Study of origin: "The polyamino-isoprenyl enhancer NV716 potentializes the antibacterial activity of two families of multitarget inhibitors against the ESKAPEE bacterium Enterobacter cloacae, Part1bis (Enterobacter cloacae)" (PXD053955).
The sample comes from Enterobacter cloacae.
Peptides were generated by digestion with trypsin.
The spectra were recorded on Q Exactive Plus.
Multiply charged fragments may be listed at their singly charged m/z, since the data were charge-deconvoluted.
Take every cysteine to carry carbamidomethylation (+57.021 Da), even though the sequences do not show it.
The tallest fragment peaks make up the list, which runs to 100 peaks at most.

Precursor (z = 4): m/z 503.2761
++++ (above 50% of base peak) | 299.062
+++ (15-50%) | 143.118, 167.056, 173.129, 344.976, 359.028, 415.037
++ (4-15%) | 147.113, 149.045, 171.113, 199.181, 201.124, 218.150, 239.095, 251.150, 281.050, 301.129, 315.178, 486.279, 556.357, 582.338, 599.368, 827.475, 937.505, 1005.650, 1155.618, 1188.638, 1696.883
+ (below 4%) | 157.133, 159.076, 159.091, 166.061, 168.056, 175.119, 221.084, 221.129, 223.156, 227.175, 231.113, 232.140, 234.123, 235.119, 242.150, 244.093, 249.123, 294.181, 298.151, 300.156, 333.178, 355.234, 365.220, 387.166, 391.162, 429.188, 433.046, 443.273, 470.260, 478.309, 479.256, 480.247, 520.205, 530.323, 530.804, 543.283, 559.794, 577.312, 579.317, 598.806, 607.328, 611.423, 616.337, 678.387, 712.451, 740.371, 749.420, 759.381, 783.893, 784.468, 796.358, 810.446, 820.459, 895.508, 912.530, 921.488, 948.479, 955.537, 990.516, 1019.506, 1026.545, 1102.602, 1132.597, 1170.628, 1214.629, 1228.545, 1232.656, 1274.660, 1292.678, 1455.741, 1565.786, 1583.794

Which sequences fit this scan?
SLILQYHPTHAAVVFDAK
Estimated probability: 0.99

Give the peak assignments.
147.113: y1, 173.129: a2, 201.124: b2, 218.150: y2, 333.178: y3, 470.260: y9-18(2+), 480.247: y4, 579.317: y5, 678.387: y6, 749.420: y7, 783.893: y14-17(2+), 820.459: y8, 1155.618: y11, 1274.660: y12-18, 1292.678: y12, 1455.741: y13, 1565.786: y14-18, 1583.794: y14, 1696.883: y15

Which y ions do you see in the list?
y1, y2, y3, y4, y5, y6, y7, y8, y11, y12, y13, y14 and y15.